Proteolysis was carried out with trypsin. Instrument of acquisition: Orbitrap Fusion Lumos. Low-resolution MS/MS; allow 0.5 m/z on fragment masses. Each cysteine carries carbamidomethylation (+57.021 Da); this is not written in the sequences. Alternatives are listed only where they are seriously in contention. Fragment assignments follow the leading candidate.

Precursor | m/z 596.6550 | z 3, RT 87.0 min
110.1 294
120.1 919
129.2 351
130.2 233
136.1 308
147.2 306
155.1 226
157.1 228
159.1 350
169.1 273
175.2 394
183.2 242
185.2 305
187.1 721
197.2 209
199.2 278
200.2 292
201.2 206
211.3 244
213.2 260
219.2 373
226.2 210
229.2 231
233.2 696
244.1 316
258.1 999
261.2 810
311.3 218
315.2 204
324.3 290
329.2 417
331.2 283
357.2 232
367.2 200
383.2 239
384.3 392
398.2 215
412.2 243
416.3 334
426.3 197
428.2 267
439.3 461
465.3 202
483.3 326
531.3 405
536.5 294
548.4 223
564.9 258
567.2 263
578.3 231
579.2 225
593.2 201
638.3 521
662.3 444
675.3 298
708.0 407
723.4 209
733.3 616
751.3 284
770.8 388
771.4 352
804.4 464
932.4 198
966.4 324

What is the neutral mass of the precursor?
(m/z − 1.00728) × 3 = 1786.943 Da.

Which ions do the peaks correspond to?
175.2 y1 +R | 416.3 y3 +QL | 531.3 y4 +D | 662.3 y5 +M | 733.3 y6 +A | 367.2 y6 2+ | 804.4 y7 +A | 932.4 y8 +Q | 708.0 y14 2+ | 261.2 b2 +LF | 157.1 y1-H2O | 384.3 b8-H2O 2+ | 233.2 a2 | 120.1 imm F

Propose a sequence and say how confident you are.
LFLPGVGTAQAAMDQLR 99%

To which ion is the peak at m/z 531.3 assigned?
At m/z 531.3 the ion is y4, which denotes the last 4 residues (DQLR), charge 1+.